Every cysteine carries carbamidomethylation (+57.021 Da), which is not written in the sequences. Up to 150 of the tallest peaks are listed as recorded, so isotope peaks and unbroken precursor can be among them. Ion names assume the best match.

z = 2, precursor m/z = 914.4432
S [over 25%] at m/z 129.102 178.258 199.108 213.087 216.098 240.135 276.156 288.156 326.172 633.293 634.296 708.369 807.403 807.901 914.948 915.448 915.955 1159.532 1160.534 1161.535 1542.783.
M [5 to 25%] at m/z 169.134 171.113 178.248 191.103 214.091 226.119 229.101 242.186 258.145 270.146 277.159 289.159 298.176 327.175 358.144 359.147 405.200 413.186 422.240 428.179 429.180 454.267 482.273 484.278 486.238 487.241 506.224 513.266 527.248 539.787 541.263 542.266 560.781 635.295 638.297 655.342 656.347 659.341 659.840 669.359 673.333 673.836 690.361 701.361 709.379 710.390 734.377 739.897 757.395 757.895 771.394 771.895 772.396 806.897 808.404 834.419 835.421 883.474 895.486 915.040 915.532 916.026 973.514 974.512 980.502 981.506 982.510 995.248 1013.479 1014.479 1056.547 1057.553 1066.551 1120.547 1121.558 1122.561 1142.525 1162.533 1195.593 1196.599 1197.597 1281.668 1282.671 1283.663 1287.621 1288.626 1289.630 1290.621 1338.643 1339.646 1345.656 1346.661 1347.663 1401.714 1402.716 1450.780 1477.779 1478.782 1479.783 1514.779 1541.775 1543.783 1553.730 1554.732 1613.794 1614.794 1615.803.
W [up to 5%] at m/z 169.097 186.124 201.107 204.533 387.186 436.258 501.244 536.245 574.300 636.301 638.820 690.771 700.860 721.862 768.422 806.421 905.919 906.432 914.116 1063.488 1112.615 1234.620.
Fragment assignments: 276.156 y2, 405.200 y3, 536.245 y4, 633.293 y5, 1159.532 y10, 1287.621 y11, 700.860 y12(2+), 806.897 y14(2+), 216.098 b2, 428.179 b4, 541.263 b5, 669.359 b6, 1066.551 b10, 1195.593 b11, 258.145 y2-18, 387.186 y3-18, 513.266 a5, 277.159 y2 isotope, 429.180 b4 isotope, 542.266 b5 isotope, 634.296 y5 isotope, 635.295 y5 2nd isotope, 636.301 y5 3rd isotope
Possible peptides:
1) TNPDIKPSNVEPMEKE, firm, 99%
Mods: none
Theoretical neutral mass: 1826.8720 Da
Error: -0.1 ppm
Stretches of unproven order: T1-N2, P3-D4, P7-V10, K15-E16

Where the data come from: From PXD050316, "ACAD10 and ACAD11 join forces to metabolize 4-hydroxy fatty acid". Organism(s): Homo sapiens. Sample conditions: material: cell lysate affinity pull-down; extract: anti-HA pull-down. The protease here was Glu-C. Spectra were recorded on Orbitrap Fusion Lumos using HCD fragmentation.